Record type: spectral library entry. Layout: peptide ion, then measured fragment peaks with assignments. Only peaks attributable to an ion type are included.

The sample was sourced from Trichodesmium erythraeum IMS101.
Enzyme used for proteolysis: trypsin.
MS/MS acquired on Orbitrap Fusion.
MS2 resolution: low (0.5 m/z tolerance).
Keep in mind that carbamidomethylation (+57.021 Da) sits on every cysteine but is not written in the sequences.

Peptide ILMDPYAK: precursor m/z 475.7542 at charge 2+
136.06; I=52 [imm. Y]
147.13; I=60 [y1]
199.16; I=421 [a2]
218.12; I=184 [y2]
227.17; I=95 [b2]
358.17; I=29 [b3]
381.20; I=82 [y3]
382.22; I=29 [y3 M+1]
478.27; I=999 [y4]
479.22; I=310 [y4 M+1]
593.23; I=113 [y5]
594.29; I=40 [y5 M+1]
724.31; I=248 [y6]
725.29; I=135 [y6 M+1]
837.37; I=140 [y7]
Reliability: 0.99

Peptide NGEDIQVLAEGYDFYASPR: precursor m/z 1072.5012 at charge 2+
136.08; I=333 [imm. Y]
175.12; I=348 [y1]
273.12; I=389 [a3]
301.16; I=380 [b3]
359.18; I=289 [y3]
398.14; I=303 [b4-18]
416.10; I=855 [b4]
529.24; I=596 [b5]
740.41; I=999 [y6]
741.37; I=345 [y6 M+1]
1075.53; I=334 [y9]
1204.52; I=304 [y10]
1205.47; I=261 [y10 M+1]
1275.54; I=743 [y11]
1276.53; I=691 [y11 M+1]
1388.56; I=564 [y12]
1389.54; I=433 [y12 M+1]
1615.74; I=381 [y14]
1616.73; I=292 [y14 M+1]
Reliability: 0.99

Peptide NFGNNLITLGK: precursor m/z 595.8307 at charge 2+
147.12; I=124 [y1]
204.20; I=532 [y2]
234.14; I=999 [a2]
245.08; I=180 [b2-17]
262.12; I=187 [b2]
301.20; I=165 [b3-18]
317.24; I=297 [y3]
418.23; I=813 [y4]
419.24; I=203 [y4 M+1]
531.32; I=484 [y5]
643.28; I=109 [b6-17]
644.41; I=177 [y6]
758.50; I=111 [y7]
872.41; I=147 [y8]
912.47; I=134 [y9-17]
929.50; I=640 [y9]
930.47; I=260 [y9 M+1]
Reliability: 0.99